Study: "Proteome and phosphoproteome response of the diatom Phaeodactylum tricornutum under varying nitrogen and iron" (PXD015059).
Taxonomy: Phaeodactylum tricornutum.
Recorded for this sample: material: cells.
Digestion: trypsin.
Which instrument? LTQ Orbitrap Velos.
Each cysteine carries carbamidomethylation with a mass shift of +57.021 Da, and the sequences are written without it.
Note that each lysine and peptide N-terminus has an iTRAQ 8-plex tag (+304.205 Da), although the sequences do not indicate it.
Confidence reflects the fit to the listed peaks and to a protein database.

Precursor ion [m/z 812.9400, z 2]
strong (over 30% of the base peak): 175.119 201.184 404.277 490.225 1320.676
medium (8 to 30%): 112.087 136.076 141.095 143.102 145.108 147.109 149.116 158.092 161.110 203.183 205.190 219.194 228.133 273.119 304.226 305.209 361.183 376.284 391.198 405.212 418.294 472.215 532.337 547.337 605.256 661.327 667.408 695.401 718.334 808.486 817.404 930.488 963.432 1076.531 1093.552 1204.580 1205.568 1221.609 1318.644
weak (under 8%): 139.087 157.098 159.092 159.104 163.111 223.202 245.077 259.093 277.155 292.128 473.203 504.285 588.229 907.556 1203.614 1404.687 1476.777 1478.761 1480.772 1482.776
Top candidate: VQYLVLDEADR
Chance of being right: 0.99
Modifications: only the fixed ones; Formula: C65[13C]7H117N18[15N]O23; Theoretical neutral mass: 1623.8775 Da; Intensity explained: 56%; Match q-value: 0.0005; From protein: RNA helicase (PTTT1_LOCUS30319, A0A8J9S9X0); Neutral mass: 1623.865 Da; Stretches of unproven order: A9-D10
Fragment ions: y1 = 175.119, y4 = 490.225, b1 = 404.277, y10 = 1221.609, b2 = 532.337, y3 = 361.183, y9 = 1093.552, y7 = 817.404, b3 = 695.401, y10-NH3 = 1204.580, y8 = 930.488, y1-NH3 = 158.092, y6 = 718.334, a1 = 376.284, imm R-NH3 = 112.087, b4 = 808.486, int QYL = 405.212, y5 = 605.256, imm Y = 136.076, y9-NH3 = 1076.531, y4-H2O = 472.215, a3 = 667.408, y2-NH3 = 273.119, int QY = 292.128, int YL = 277.155, int QYLV = 504.285, y4-NH3 = 473.203, b5 = 907.556, int DE = 245.077, y5-NH3 = 588.229